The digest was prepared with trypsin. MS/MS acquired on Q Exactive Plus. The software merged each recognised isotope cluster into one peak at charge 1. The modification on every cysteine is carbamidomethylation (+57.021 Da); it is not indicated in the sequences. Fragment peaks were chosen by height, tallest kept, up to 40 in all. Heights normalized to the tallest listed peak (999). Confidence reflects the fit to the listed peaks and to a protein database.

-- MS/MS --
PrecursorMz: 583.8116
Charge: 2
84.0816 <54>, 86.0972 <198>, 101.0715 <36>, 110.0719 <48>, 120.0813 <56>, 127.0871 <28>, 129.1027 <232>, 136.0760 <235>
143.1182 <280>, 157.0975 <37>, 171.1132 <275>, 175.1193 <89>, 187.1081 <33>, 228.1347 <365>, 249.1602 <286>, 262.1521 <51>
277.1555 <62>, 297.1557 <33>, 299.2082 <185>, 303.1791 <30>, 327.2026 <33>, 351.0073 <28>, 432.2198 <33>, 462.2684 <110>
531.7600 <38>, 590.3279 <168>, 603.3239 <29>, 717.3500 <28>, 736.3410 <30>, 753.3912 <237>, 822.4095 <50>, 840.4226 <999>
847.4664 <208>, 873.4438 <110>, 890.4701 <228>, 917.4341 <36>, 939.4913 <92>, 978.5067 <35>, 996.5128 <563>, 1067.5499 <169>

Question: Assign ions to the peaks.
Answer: y1 = 175.1193 | y2 = 262.1521 | y4 = 462.2684 | y5 = 590.3279 | y6 = 753.3912 | y7 = 840.4226 | y8 = 939.4913 | y9 = 996.5128 | y10 = 1067.5499 | b2 = 171.1132 | b3 = 228.1347 | b4 = 327.2026 | y7-H2O = 822.4095 | y9-H2O = 978.5067 | a2 = 143.1182 | a4 = 299.2082 | int(GV-CO) = 129.1027 | int(GV) = 157.0975 | int(VS) = 187.1081 | imm(Q) = 101.0715 | imm(Y) = 136.0760

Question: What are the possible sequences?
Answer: VAGVSYQTVSR
How sure: 99%
Lower-ranked matches: none found